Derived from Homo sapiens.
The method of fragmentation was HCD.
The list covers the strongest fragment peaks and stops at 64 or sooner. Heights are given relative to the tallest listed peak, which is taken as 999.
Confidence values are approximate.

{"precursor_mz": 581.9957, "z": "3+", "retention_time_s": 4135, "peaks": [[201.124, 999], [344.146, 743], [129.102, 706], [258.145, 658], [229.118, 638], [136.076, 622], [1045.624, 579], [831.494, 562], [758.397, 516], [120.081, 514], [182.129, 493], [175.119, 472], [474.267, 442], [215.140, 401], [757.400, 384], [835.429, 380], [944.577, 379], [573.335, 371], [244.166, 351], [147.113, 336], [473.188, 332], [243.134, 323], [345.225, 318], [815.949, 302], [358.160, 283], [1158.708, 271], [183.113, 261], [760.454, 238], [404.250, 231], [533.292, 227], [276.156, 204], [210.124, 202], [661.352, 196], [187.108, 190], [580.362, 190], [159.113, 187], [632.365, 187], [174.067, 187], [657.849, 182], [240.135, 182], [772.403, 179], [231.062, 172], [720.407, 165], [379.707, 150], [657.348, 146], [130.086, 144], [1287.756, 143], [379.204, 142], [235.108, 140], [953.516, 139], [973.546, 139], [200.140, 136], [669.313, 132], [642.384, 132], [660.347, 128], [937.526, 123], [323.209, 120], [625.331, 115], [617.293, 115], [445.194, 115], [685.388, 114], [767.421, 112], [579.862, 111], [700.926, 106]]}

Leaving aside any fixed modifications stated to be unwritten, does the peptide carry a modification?
No, there is none to report.

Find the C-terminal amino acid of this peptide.
K, that is, lysine.

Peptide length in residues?
Residues: 15.

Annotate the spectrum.
147.11 y1, 276.16 y2, 404.25 y3, 533.29 y4, 632.37 y5, 760.45 y6, 831.49 y7, 944.58 y8, 1045.62 y9, 1158.71 y10, 579.86 y10(2+), 1287.76 y11, 700.93 y12(2+), 815.95 y14(2+), 229.12 b2, 344.15 b3, 129.10 y1-18, 130.09 y1-17, 258.15 y2-18, 201.12 a2, 358.16 int. DLE, 473.19 int. DDLE

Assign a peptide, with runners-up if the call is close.
IDDLELTLAKVEKEK - 0.99

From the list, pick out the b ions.
b2 and b3.

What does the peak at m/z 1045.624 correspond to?
m/z 1045.624: y9, the last 9 residues (TLAKVEKEK), charge 1+.

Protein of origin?
Myosin-2 (MYH2, Q9UKX2), residues 960 to 974 (not unique: other genes encoding it, 6).

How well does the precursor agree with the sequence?
Calc. m/z 581.9961, error -0.8 ppm.